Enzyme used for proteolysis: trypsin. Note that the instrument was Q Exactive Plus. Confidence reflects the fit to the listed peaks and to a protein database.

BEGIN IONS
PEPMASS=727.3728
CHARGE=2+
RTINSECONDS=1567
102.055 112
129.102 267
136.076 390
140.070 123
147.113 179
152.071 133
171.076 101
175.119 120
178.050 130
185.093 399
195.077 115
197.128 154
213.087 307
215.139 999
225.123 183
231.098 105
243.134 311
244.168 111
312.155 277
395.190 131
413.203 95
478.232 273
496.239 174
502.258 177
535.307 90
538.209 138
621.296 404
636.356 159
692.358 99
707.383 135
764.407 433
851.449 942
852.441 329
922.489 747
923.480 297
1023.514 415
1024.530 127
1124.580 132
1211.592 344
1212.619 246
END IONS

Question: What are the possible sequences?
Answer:
- ELSTTASGATTSSLK, 99%

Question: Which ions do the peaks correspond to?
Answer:
147.113 → y1
535.307 → y5
636.356 → y6
707.383 → y7
764.407 → y8
851.449 → y9
922.489 → y10
1023.514 → y11
1124.580 → y12
1211.592 → y13
243.134 → b2
129.102 → y1-H2O
225.123 → b2-H2O
312.155 → b3-H2O
413.203 → b4-H2O
102.055 → a1
215.139 → a2

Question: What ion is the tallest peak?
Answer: m/z 215.139 is labelled a2, which refers to the first 2 residues (EL), charge 1+, minus CO.

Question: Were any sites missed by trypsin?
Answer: No site was missed.